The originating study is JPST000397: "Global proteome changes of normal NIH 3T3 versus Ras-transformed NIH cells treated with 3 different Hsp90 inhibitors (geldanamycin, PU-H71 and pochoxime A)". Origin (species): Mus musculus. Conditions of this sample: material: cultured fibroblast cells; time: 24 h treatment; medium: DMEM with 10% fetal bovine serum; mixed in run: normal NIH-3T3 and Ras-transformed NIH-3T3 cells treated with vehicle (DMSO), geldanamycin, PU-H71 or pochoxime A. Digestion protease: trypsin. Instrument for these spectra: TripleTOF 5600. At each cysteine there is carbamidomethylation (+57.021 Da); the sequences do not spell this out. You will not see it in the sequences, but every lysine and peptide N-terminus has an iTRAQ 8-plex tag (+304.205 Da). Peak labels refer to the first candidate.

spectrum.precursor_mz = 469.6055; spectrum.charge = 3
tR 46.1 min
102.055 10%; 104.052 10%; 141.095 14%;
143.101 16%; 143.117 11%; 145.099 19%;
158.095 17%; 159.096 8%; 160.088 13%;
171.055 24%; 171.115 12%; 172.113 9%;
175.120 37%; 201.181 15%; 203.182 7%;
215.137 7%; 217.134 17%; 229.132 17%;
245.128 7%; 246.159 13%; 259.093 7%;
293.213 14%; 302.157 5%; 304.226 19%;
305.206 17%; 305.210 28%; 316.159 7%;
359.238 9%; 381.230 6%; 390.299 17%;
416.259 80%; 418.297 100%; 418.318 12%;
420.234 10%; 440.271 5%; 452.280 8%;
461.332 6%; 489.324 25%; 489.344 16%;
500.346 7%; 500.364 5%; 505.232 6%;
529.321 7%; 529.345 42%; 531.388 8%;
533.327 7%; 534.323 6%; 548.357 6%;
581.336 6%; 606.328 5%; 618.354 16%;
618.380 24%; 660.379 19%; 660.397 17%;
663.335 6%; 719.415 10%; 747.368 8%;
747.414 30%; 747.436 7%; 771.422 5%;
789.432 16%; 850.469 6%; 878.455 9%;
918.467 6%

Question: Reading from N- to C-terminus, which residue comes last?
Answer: Arginine, i.e. R.

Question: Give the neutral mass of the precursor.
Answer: (m/z − 1.00728) × 3 = 1405.795 Da.

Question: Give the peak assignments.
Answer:
| m/z | ion |
|---|---|
| 418.30 | b1 |
| 416.26 | y4 |
| 529.35 | y5 |
| 175.12 | y1 |
| 747.41 | b4 |
| 305.21 | whole tag |
| 489.32 | b2 |
| 618.38 | b3 |
| 660.38 | y6 |
| 390.30 | a1 |
| 217.13 | int(ML-CO) |
| 158.10 | y1-NH3 |
| 229.13 | y2-NH3 |
| 789.43 | y7 |
| 246.16 | y2 |
| 719.42 | a4 |
| 102.06 | imm. E |
| 104.05 | imm. M |
| 359.24 | y3 |
| 878.46 | b5 |
| 259.09 | int(EE) |
| 245.13 | int(ML) |
| 461.33 | a2 |
| 918.47 | y8 |
| 771.42 | y7-H2O |

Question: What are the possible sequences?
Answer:
* LAEEMLGLAR (confidence 90%)